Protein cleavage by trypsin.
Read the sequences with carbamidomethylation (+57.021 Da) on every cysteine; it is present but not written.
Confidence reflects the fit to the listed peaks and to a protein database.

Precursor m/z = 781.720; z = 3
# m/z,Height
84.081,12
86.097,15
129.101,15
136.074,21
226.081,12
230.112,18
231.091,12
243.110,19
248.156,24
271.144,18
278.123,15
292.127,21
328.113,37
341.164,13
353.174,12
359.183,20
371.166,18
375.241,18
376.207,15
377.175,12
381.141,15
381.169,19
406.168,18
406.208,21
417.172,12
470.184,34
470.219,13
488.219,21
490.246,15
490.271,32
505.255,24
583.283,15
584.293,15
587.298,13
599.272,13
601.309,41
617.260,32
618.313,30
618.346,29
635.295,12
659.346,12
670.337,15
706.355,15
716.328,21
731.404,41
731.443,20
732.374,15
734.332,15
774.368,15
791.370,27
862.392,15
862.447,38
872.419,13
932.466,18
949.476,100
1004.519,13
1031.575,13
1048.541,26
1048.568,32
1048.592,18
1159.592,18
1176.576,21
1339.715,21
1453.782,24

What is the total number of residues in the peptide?
Number of residues: 21.

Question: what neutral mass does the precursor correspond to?
The m/z less the proton mass (1.00728), all multiplied by 3, is 2342.138 Da.

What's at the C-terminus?
K, lysine.

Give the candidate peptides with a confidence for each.
EESAAFVGVNYQVSMIQNQTK (confidence 99%)

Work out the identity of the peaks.
248.156 y2 | 376.207 y3 | 490.271 y4 | 618.313 y5 | 731.404 y6 | 862.447 y7 | 949.476 y8 | 1048.541 y9 | 1176.576 y10 | 1339.715 y11 | 670.337 y11++ | 417.172 b4 | 734.332 b7 | 791.370 b8 | 129.101 y1-H2O | 359.183 y3-NH3 | 601.309 y5-NH3 | 932.466 y8-NH3 | 1159.592 y10-NH3 | 328.113 b3-H2O | 470.184 b5-H2O | 617.260 b6-H2O | 716.328 b7-H2O | 872.419 b9-H2O | 231.091 a2 | 230.112 QT internal | 243.110 QN internal | 271.144 GVN internal | 292.127 YQ internal | 371.166 QNQ internal | 406.168 NYQ internal | 84.081 imm. K-NH3 | 86.097 imm. L/I | 136.074 imm. Y

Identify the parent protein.
Outer membrane protein (C2842_07645, A0AAC8SBK7, Helicobacter pylori), residues 18 to 38; the same sequence is also encoded elsewhere (other genes: 31).

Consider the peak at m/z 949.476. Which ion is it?
The annotation at m/z 949.476 is y8, which stands for the last 8 residues (SMIQNQTK), charge 1+.

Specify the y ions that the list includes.
y2, y3, y4, y5, y6, y7, y8, y9, y10 and y11.

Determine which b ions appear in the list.
b4, b7 and b8.